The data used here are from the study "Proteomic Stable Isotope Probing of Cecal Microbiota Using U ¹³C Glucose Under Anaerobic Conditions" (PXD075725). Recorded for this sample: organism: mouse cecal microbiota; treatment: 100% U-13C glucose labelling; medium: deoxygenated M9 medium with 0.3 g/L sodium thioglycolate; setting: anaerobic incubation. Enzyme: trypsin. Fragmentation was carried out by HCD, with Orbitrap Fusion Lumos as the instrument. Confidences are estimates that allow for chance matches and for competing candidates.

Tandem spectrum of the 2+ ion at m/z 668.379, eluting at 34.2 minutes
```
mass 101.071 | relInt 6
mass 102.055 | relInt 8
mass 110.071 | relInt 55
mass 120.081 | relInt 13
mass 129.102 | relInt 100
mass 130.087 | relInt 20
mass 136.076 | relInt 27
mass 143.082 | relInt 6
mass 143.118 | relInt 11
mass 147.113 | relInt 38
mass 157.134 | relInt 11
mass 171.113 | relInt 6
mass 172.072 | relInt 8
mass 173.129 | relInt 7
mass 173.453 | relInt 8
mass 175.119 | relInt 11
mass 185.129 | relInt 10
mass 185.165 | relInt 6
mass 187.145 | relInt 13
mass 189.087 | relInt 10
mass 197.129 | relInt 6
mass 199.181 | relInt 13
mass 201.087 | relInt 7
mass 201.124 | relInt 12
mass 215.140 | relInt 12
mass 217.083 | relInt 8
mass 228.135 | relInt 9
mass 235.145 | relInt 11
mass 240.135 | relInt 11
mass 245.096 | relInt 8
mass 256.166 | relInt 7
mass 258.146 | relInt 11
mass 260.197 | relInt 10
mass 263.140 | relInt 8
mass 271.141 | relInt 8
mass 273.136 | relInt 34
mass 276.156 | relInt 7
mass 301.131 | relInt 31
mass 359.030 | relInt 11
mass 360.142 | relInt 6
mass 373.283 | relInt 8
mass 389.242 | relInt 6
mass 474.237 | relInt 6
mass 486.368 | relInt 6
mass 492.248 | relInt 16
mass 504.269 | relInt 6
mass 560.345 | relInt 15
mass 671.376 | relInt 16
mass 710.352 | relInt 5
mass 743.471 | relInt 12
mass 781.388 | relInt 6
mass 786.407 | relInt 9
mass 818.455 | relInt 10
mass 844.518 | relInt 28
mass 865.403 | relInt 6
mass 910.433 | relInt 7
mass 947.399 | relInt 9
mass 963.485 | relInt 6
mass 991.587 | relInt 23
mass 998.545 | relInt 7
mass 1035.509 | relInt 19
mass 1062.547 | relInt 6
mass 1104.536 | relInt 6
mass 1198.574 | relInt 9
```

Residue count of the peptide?
A total of 12 residues.

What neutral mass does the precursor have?
Multiplying (m/z − 1.00728) by 2 gives a neutral mass of 1334.743 Da.

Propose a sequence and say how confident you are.
SEKFTGAEILIK
Confidence: 99%
Competing matches: none in contention

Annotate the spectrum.
129.10 is y1-H2O; 147.11 is y1; 844.52 is y8; 991.59 is y9; 130.09 is y1-NH3; 492.25 is b4; 560.35 is y10 2+; 120.08 is immonium F; 743.47 is y7; 189.09 is a2; 260.20 is y2; 217.08 is b2; 373.28 is y3; 102.06 is immonium E; 486.37 is y4; 963.49 is b9; 474.24 is b4-H2O

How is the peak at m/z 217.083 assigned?
That's b2 at m/z 217.083, in other words the first 2 residues (SE), charge 1+.